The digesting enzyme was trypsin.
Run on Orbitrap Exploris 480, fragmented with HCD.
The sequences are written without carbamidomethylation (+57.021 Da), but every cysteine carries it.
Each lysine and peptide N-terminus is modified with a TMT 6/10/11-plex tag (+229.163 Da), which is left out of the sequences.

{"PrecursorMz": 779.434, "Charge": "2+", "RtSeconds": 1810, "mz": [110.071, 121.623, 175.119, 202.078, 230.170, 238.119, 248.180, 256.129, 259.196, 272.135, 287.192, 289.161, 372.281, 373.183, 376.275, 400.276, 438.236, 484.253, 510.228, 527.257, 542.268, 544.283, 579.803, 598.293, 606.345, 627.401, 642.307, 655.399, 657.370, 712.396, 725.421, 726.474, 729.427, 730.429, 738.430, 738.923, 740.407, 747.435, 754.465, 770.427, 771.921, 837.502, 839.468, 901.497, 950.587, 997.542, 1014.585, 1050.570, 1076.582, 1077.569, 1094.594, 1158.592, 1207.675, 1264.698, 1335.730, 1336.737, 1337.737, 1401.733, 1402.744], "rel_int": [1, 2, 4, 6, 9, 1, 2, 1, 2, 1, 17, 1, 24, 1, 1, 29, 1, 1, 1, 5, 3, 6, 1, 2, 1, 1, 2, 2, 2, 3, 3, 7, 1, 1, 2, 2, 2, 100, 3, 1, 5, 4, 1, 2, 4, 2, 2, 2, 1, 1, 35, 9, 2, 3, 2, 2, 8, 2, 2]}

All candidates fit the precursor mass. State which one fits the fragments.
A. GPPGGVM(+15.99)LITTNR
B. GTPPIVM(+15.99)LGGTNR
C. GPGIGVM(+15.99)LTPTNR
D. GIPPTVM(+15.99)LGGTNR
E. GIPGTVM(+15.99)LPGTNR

GIPGTVM(+15.99)LPGTNR (E).

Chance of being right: 99%
What each peak is: y1 at 175.119; intact tag at 230.170; int(PGT-H2O) at 238.119; int(PGT) at 256.129; a1 at 259.196; y2-NH3 at 272.135; b1 at 287.192; y2 at 289.161; a2 at 372.281; y3-NH3 at 373.183; b2 at 400.276; y5-NH3 at 527.257; y5 at 544.283; y11^2+ at 579.803; a5 at 627.401; b5 at 655.399; y6 at 657.370; a6 at 726.474; y7-CH4SO at 740.407; precursor-CH4SO^2+ at 747.435; b6 at 754.465; precursor-H2O^2+ at 770.427; b7-CH4SO at 837.502; y8-CH4SO at 839.468; b7 at 901.497; b8-CH4SO at 950.587; y10-CH4SO at 997.542; b8 at 1014.585; y11-CH4SO at 1094.594; y11 at 1158.592; y12-CH4SO at 1207.675